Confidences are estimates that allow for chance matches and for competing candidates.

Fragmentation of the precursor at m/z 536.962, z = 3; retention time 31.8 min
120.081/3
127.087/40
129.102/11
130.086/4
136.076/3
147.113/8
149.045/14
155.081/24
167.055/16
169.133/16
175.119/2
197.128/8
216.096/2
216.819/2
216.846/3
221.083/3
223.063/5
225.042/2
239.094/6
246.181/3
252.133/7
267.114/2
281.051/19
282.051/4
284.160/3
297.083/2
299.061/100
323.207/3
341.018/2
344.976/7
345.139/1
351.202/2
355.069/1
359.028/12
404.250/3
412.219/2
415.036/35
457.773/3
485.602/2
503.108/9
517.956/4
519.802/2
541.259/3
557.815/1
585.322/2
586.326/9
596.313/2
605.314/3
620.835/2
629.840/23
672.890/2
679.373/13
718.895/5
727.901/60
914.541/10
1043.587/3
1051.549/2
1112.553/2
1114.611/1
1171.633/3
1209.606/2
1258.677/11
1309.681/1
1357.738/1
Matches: {"GPPVSGAEPSRAVGTVK": "firm"}
Chemical formula: C69H117N21O23
Organism: Mus musculus
Neutral mass: 1607.864 Da
Residues whose order the peaks leave open: P9-V13, G14-T15
Peak annotations:
127.087  a2
129.102  y1-H2O
130.086  y1-NH3
147.113  y1
155.081  b2
169.133  int. PV-CO
197.128  int. PV
216.096  int. SGA
246.181  y2
252.133  b3
284.160  int. PVS
323.207  a4
345.139  int. SGAE
351.202  b4
404.250  y4
412.219  int. PVSGA
457.773  y9^2
485.602  y15^3
517.956  y16^3
541.259  int. PVSGAE
557.815  y11^2
586.326  y12^2
620.835  y13-H2O^2
629.840  y13^2
679.373  y14^2
718.895  y15-H2O^2
727.901  y15^2
914.541  y9
1043.587  y10
1114.611  y11
1171.633  y12
1258.677  y13
1357.738  y14

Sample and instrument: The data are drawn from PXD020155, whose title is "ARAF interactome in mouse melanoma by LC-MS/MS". Sample from Mus musculus. Recorded for this sample: strain: NRAS-mutated mouse melanoma cells; material: cultured melanoma cells; medium: HAM F-12 with 10% fetal bovine serum; extract: anti-ARAF immunoprecipitation, on-bead tryptic digest. Digested with trypsin. For these measurements the instrument was Q Exactive HF-X and fragmentation was done by HCD.